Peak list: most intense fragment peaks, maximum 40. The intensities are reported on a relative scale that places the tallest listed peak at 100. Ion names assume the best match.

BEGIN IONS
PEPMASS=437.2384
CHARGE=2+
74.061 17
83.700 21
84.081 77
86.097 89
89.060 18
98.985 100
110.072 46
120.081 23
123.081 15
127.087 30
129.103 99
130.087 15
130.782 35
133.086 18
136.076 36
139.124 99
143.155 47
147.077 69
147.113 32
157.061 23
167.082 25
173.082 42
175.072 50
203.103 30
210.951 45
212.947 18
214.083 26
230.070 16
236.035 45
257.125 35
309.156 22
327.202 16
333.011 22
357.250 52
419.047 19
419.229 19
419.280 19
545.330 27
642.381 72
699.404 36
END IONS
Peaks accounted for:
mz,ion
147.113,y1 +K
357.250,y3 +PL
545.330,y5 +ST
642.381,y6 +P
699.404,y7 +G
175.072,b2 +SS
129.103,y1-H2O
130.087,y1-NH3
157.061,b2-H2O
214.083,b3-H2O
147.077,a2
74.061,imm T
84.081,imm K-NH3
86.097,imm L/I
Peptide: SSGPSTPLK
Conf.: high
PTMs: none | Molecular formula: C37H64N10O14 | Mass error: +2.2 ppm | Share of listed intensity explained: 44% | Backbone bonds with an ion: 5 of 8 | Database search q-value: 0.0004 | Species: Homo sapiens | Residues whose order the peaks leave open: S5-T6, P7-L8

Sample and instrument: Sample from Homo sapiens. The sample: material: leukemic blasts; clinical group: acute myeloid leukemia; extract: MHC class I peptides. Protease digestion: not performed. Acquisition was done on Q Exactive HF.